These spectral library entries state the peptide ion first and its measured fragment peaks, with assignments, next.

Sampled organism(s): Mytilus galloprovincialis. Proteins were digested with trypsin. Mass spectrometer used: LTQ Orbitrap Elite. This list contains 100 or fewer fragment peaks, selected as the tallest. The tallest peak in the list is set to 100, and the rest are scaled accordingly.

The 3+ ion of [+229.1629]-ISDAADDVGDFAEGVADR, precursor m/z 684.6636
112.010 3
112.087 4 imm. R-NH3
120.081 52 imm. F
120.762 3
124.758 3
136.925 3
146.096 7
153.335 3
158.093 6 y1-NH3
159.077 3 int DA-CO
175.119 27 y1
187.071 7 int DA
187.108 7 int DV-CO
198.279 4
201.087 5 int AE
203.067 5 int SD
204.485 4
215.103 4 int DV
230.170 22 cleaved tag
231.061 8 int DD
235.108 6
236.366 4
242.472 4
251.247 6
253.241 5
253.254 7
255.248 11
257.255 16
257.268 10
258.109 7 int DAA
259.262 14
259.274 15
273.119 3 y2-NH3
276.766 3
286.139 4 int EGV
290.147 4 y2
302.099 7 int ADD
305.812 4
308.920 3
314.780 4
315.260 9 a1
325.852 3
343.254 8 b1
344.156 6 y3-NH3
346.956 4
361.184 6 y3
370.560 4
430.286 5 b2
461.746 4
491.174 4
496.231 5
499.259 3 y5-H2O
500.246 8 y5-NH3
517.273 25 y5
545.314 62 b3
554.144 4
616.350 47 b4
646.316 22 y6
687.386 28 b5
689.374 4
694.532 6
717.354 27 y7
756.388 13
761.570 5
767.408 5
802.415 30 b6
806.938 4
851.311 5
864.420 15 y8
867.272 5
887.147 5
903.095 5
914.459 6
917.442 100 b7
925.677 5
944.288 6
987.211 6
1016.499 5
1032.746 5
1036.474 34 y10
1141.431 5
1151.564 5
1188.549 16 b10
1272.023 8
1282.278 7
1321.680 5
1381.949 5
1461.927 6
1479.399 6
1683.216 6
1957.040 7
1995.981 7
ID confidence: 99%

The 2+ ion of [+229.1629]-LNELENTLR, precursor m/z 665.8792
102.054 6 imm. E
110.071 3
112.087 4 imm. R-NH3
115.087 3
116.070 6
120.081 2
136.075 4
158.092 10 y1-NH3
161.140 2
169.133 3
171.076 3
173.150 5
175.119 54 y1
175.156 2
186.153 6
187.144 8
188.103 3
188.159 7
197.128 3
198.087 5
215.139 6
216.098 11
226.082 6
228.134 3
229.167 2
230.170 85 cleaved tag
243.133 4
244.093 19
253.241 48
253.254 100
255.248 48
255.261 43
257.255 56
259.262 75
259.274 26
261.268 66
271.176 11 y2-NH3
284.160 3
288.203 8 y2
303.178 3
311.171 3 int NTL-H2O
311.218 3
312.155 2
313.258 2
315.259 18 a1
327.130 4 int ENT-H2O
329.181 3 int NTL
339.167 2 int NEL-H2O
340.149 3
343.254 16 b1
345.140 2 int ENT
351.311 4
357.177 18 int NEL
371.240 2 y3-H2O
372.223 3 y3-NH3
376.274 3
389.251 4 y3
411.186 3
428.212 3
429.301 4 a2
432.221 2
440.211 3
457.297 15 b2
458.221 3 int LENT
469.239 3
486.219 4 int NELE
486.266 10 y4-NH3
503.293 19 y4
517.309 2
558.344 15 a3
586.339 64 b3
632.337 5 y5
671.429 8 a4
682.397 2 b4-NH3
699.423 30 b4
745.421 15 y6
800.470 6 a5
811.437 2 b5-NH3
815.062 2
828.465 31 b5
874.459 7 y7
914.505 3
942.510 21 b6
944.476 2
971.470 5 y8-NH3
988.504 21 y8
998.527 4
1015.553 2
1025.534 2
1043.547 3 b7
1101.583 11
1128.592 3
1131.597 4
1142.560 2
1155.591 7
1158.615 6
1159.596 4
1172.625 49
1175.629 40
1330.754 16 precursor
ID confidence: 99%

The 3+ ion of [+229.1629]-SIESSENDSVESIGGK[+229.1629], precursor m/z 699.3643
102.055 12 imm. E
109.223 3
115.509 3
124.557 4
159.113 9
160.395 4
168.714 3
171.077 4
172.884 5
173.129 5
186.074 4
186.326 3
199.072 8
213.916 3
216.580 3
223.186 3
226.082 4
230.077 3 int ND
230.170 25 cleaved tag
231.494 3
232.644 3
246.302 3
250.756 4
253.242 17
253.254 14
253.593 3
255.248 17
257.255 38
257.268 22
259.262 33
259.274 31
299.099 6
317.203 8 b1
335.667 4
365.257 4
376.278 9 y1
402.957 4
410.627 4
430.286 21 b2
433.296 22 y2
437.236 3
449.000 4
459.002 4
481.508 4
490.318 100 y3
506.578 4
509.216 5
529.714 4
531.333 7 a3
537.478 4
559.329 34 b3
601.442 4
603.404 11 y4
640.006 6
642.375 6
646.362 22 b4
690.431 25 y5
704.589 4
705.402 10 a5
715.380 12 b5-H2O
733.391 30 b5
740.853 5
763.182 5
779.096 5
803.620 5
819.478 12 y6
820.792 6
834.439 10 a6
862.437 36 b6
880.913 4
887.700 5
1091.502 33 b8
1131.803 5
1160.520 28 b9-H2O
1178.531 17 b9
1210.256 6
1217.126 7
1380.523 8
1429.218 7
1480.279 6
1567.033 6
1707.581 7
1716.762 12
1757.467 9
1831.952 7
1851.582 7
1960.827 7
1992.664 7
ID confidence: 99%

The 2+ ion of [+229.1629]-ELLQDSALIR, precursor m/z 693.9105
101.070 5 imm. Q
112.087 3 imm. R-NH3
116.071 5
136.076 5
156.113 7
158.092 9 y1-NH3
159.076 2
167.092 12
173.149 6
175.119 62 y1
176.159 4
185.055 2
186.153 5
188.160 6
199.180 12
201.087 2
203.066 3
204.097 5
227.067 4
227.176 6
230.170 64 cleaved tag
242.150 7
243.133 4
244.092 9
253.166 2
253.242 72
253.254 51
255.248 100
255.261 66
256.093 6 int DSA-H2O
257.268 49
259.274 63
271.176 19 y2-NH3
272.160 7 int SAL
274.103 3 int DSA
288.203 10 y2
296.086 3
313.258 2
314.097 2
314.170 3
317.180 4
331.124 5 int QDS
331.217 29 a1
340.149 3
357.177 5 int LQD
359.212 55 b1
367.124 3
376.274 4
384.152 4
384.260 6 y3-NH3
385.135 6
387.185 4 int DSAL
401.285 5 y3
402.161 5 int QDSA
426.197 3
444.301 11 a2
470.222 3
472.296 52 b2
472.323 6 y4
497.231 4
515.242 4
541.342 3 y5-H2O
557.382 2 a3
559.355 76 y5
584.375 2
585.380 44 b3
602.401 4
610.314 3
628.323 4
637.853 3
657.348 4
674.381 8 y6
713.438 13 b4
714.432 4
785.406 3
802.443 8 y7
803.428 5
828.467 45 b5
887.491 5
897.484 7 b6-H2O
915.501 40 b6
945.477 3
948.465 3
958.539 11 a7
959.528 4
968.506 7
986.535 30 b7
1028.605 26 y9
1099.599 8
1157.651 8
1158.628 5
1211.637 4
1212.645 8
1214.656 5
1228.684 28
1230.662 29
1231.694 61
1233.669 6
1273.696 7
1386.814 21 precursor
ID confidence: 99%

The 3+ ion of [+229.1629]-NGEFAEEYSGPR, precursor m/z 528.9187
102.054 37 imm. E
110.070 9
112.111 12
120.080 64 imm. F
136.075 69 imm. Y
158.091 13 y1-NH3
173.091 10
175.118 33 y1
179.950 7
182.641 6
184.216 8
185.091 15
187.106 6
197.127 6
199.143 17
202.623 7
212.102 10
213.086 12
214.825 5
217.344 8
218.919 6
221.799 6
229.117 5
230.169 100 cleaved tag
234.122 6
237.123 9
237.846 6
242.171 7
247.714 6
251.737 6
253.240 48
253.252 66
255.145 30 y2-NH3
255.247 65
255.259 50
257.254 38
259.090 11
259.260 53
259.273 35
261.266 35
263.137 20
300.117 8
312.166 14 y3-NH3
313.186 15
318.431 6
319.963 7
329.191 17 y3
330.269 8
342.175 8
344.211 13 b1
345.194 8
376.274 38
399.611 8
401.232 16 b2
409.862 9
416.224 35 y4
428.523 7
445.727 10
449.260 8
460.788 8
463.502 8
473.316 7
495.281 15
502.281 40 a3
523.338 8
545.299 18
561.273 9 y5-H2O
562.265 8
579.286 38 y5
598.170 8
599.683 8
612.430 9
644.368 15
649.346 36 a4
669.916 9
677.341 68 b4
684.353 14
703.374 17
708.328 24 y6
720.387 9 a5
734.462 9
739.347 18
748.376 20 b5
819.358 13 y7-H2O
835.258 13
868.405 11
908.184 9
947.174 10
1006.730 11
1087.513 12
1101.451 11
1262.287 16
1280.277 12
1480.779 17
1486.164 13
ID confidence: 99%